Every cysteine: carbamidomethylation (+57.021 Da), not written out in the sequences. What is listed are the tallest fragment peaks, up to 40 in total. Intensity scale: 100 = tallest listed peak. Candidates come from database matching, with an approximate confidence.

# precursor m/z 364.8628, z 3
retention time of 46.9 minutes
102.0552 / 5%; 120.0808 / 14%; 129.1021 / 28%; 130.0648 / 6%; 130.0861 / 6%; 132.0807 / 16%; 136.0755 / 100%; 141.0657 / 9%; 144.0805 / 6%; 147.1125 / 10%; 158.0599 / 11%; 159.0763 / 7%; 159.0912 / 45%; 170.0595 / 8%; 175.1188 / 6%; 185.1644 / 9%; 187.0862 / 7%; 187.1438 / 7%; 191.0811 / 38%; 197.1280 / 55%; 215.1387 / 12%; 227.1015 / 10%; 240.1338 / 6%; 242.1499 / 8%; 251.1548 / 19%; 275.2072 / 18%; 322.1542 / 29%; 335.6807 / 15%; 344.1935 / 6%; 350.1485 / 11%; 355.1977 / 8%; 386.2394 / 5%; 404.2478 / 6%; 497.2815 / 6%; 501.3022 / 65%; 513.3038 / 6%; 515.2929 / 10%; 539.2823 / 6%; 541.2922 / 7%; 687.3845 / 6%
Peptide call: ELYWPEKK
How sure: near certain, 99%
Close rivals: none in contention
PTMs: none
Source protein: NAD-dependent epimerase/dehydratase domain-containing protein (AXG93_464s1100, A0A176WQI7)
Species: Marchantia polymorpha
Ion assignments: imm. Y = 136.08; y4 = 501.30; imm. W = 159.09; internal-YW-CO = 322.15; y1-H2O = 129.10; y4++ = 251.15; y2 = 275.21; y5-NH3++ = 335.68; a2 = 215.14; internal-YW = 350.15; y1 = 147.11; internal-PE = 227.10; internal-PEK = 355.20; y4-H2O++ = 242.15; y5 = 687.38; y3 = 404.25; y5++ = 344.19; y1-NH3 = 130.09; y3-H2O = 386.24; a1 = 102.06

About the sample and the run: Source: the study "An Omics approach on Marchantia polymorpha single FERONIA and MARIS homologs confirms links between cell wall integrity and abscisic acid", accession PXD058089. The sample was obtained from Marchantia polymorpha. The sample: run type: fraction series; material: thallus with rhizoids; pooled conditions: Tak-1, Tak-2, Mpfer-1, Mpmri-1; extract: strong cation exchange fractionation; fraction: SCX fraction 8. Digestion enzyme: trypsin. Instrument used: Q Exactive Plus. Fragmentation used: HCD.